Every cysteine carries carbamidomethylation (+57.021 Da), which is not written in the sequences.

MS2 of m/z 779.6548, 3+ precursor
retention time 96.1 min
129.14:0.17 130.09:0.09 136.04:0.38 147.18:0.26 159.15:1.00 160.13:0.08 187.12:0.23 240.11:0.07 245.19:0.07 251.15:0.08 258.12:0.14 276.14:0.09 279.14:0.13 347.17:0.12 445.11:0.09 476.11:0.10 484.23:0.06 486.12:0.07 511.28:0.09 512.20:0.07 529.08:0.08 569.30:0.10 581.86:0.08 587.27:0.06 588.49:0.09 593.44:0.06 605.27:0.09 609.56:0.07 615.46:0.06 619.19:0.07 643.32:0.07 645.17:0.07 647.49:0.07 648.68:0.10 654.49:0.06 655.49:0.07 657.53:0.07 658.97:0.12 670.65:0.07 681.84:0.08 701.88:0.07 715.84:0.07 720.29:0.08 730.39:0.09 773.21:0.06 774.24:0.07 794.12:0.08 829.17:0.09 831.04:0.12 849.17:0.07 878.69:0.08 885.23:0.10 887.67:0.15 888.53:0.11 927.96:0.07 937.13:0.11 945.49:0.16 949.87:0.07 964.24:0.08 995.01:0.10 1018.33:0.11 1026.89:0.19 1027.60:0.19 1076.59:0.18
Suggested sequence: SVYDVLRT(ph)EDDDEDEEAEK
Conf.: 99%
Modified residues: phosphorylation on T8
Formula: C92H142N23O46P
Share of listed intensity explained: 46%
From protein: Eukaryotic translation initiation factor 4B (TIF3, P34167)
Neutral mass: 2335.943 Da
Residues whose order the peaks leave open: S1-V2, Y3-D4, V5-L6, R7-D11, D12-E13
Ion assignments:
129.14  y1-18
136.04  Y immonium
147.18  y1
159.15  a2
187.12  b2
258.12  y2-18
276.14  y2
347.17  y3
476.11  y4
587.27  y5-18
605.27  y5
720.29  y6
831.04  y13^2
927.96  y15-18^2
937.13  y15^2
945.49  y16-98^2
964.24  y8
1026.89  y17-98^2

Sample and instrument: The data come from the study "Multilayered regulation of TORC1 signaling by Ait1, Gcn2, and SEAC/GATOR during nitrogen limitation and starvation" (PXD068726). The sample originates from Saccharomyces cerevisiae. The study examines how the TORC1 regulators Ait1, Gcn2 and SEAC/GATOR tune TORC1 signalling in budding yeast as cells shift from glutamine to proline medium and then to complete nitrogen starvation. Phosphoproteomics, with total protein measured from the enrichment flow-through, is compared across mutant strains and nitrogen conditions. Enzyme used for proteolysis: trypsin. Data were collected on Orbitrap Fusion Lumos. Expect fragment mass errors of up to 0.5 m/z.